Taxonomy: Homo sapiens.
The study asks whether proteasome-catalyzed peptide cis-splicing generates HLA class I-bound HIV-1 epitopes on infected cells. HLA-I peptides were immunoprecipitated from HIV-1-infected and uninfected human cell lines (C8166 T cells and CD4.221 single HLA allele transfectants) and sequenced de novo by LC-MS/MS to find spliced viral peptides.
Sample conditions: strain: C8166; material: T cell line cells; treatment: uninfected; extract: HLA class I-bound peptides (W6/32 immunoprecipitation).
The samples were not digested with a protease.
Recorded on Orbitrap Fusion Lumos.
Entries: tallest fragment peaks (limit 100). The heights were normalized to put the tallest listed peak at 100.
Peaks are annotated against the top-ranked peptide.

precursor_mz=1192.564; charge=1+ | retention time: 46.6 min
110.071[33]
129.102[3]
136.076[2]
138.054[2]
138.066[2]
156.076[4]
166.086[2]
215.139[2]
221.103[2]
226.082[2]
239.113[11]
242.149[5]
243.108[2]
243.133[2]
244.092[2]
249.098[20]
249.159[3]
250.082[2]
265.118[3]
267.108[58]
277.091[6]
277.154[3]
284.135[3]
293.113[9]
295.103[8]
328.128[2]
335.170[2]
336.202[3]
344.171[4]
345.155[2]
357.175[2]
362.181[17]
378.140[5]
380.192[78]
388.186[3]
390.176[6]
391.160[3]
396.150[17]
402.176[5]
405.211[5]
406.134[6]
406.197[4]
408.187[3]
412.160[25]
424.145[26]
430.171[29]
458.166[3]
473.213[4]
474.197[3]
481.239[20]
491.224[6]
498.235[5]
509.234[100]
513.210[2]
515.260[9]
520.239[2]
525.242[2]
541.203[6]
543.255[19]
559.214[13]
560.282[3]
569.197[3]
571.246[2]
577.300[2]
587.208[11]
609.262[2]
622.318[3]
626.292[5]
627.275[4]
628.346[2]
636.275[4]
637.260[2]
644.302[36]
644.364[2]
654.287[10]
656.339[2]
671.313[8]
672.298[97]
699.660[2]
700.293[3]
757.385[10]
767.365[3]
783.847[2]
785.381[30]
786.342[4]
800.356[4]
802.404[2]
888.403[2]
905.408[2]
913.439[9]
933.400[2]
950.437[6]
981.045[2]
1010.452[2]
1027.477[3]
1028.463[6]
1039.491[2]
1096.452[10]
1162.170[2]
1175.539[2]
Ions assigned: 166.086 is y1+ +F | 408.187 is y3+ +QN | 950.437 is y7+ | 243.133 is b2+ +LE | 380.192 is b3+ +H | 509.234 is b4+ +E | 672.298 is b5+ +Y | 785.381 is b6+ +I | 913.439 is b7+ +Q | 1027.477 is b8+ +N | 390.176 is y3-H2O+ | 933.400 is y7-NH3+ | 491.224 is b4-H2O+ | 654.287 is b5-H2O+ | 767.365 is b6-H2O+ | 1010.452 is b8-NH3+ | 215.139 is a2+ | 481.239 is a4+ | 644.302 is a5+ | 757.385 is a6+ | 1175.539 is precursor-NH3+ | 239.113 is internal-EH-CO | 242.149 is internal-IQ | 243.108 is internal-QN | 249.098 is internal-EH-H2O | 249.159 is internal-YI-CO | 265.118 is internal-EY-CO | 267.108 is internal-EH | 277.154 is internal-YI | 293.113 is internal-EY | 378.140 is internal-EHE-H2O | 388.186 is internal-EYI-H2O | 396.150 is internal-EHE | 405.211 is internal-YIQ | 406.197 is internal-EYI | 412.160 is internal-HEY-H2O | 430.171 is internal-HEY | 543.255 is internal-HEYI | 559.214 is internal-EHEY | 110.071 is immonium H | 136.076 is immonium Y
Candidate: LEHEYIQNF
Match confidence: secure, 99%
Formula: C55H77N13O17
Calculated monoisotopic mass: 1191.5560 Da
Explained intensity: 75%
Cleavages seen: 7 of 8
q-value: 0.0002
Protein: Microtubule-associated protein RP/EB family member 1 (MAPRE1, Q15691)
Position in protein: 67-75
Residues the ladder does not order: L1-E2